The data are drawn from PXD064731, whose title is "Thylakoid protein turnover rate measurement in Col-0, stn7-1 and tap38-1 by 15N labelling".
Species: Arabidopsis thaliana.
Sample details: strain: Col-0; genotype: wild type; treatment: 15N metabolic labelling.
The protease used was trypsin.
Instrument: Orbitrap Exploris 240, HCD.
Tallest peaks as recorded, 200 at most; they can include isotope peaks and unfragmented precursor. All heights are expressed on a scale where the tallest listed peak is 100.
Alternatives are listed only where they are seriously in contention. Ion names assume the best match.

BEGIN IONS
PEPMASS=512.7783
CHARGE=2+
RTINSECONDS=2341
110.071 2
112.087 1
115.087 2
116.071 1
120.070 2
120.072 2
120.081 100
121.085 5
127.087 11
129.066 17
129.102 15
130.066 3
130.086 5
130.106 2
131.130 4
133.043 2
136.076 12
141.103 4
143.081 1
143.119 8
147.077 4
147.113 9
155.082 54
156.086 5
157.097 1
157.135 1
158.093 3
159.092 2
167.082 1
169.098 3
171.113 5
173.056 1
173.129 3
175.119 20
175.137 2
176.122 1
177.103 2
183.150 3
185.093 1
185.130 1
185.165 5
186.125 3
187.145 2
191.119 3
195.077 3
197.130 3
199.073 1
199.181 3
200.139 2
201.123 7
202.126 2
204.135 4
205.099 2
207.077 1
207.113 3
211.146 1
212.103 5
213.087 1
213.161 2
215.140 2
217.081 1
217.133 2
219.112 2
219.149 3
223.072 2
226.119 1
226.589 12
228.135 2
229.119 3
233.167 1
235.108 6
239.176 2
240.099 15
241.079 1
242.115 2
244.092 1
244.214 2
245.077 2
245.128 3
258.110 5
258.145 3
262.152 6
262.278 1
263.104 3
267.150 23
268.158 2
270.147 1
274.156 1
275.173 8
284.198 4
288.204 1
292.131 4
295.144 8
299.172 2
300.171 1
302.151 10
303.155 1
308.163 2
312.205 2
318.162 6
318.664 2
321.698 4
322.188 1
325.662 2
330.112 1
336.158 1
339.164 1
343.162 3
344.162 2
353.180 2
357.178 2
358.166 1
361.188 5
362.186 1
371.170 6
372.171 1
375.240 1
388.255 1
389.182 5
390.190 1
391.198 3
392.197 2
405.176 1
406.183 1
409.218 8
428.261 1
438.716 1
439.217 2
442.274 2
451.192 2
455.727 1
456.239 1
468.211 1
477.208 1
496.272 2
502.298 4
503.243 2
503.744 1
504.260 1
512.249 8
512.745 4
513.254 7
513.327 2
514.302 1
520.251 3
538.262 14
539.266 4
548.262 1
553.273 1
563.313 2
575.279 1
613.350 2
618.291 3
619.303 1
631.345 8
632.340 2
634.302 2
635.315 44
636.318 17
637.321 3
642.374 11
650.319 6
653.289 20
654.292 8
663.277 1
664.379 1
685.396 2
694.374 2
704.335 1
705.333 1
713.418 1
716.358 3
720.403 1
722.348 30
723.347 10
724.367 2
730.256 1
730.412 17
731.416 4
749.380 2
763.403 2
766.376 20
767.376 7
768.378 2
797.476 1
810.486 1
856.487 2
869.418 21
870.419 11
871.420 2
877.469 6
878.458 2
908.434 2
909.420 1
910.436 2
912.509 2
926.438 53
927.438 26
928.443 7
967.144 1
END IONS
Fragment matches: 147.11 -> y1 +K, 204.14 -> y2 +G, 275.17 -> y3 +A, 388.26 -> y4 +I, 502.30 -> y5 +N, 631.35 -> y6 +E, 730.41 -> y7 +V, 877.47 -> y8 +F, 295.14 -> b2 +FF, 129.10 -> y1-18, 130.09 -> y1-17, 186.13 -> y2-18, 258.15 -> y3-17, 267.15 -> a2, 504.26 -> precursor-17^2, 299.17 -> int NIA, 339.16 -> int ENI-18, 343.16 -> int VEN, 357.18 -> int ENI, 120.08 -> imm. F, 121.09 -> imm. F M+1, 130.11 -> y1-18 M+1, 731.42 -> y7 M+1
Putative IDs:
  FFVENIAGK: near certain
Theoretical neutral mass: 1023.5389 Da
Precursor neutral mass: 1023.542 Da
Residues whose order the peaks leave open: none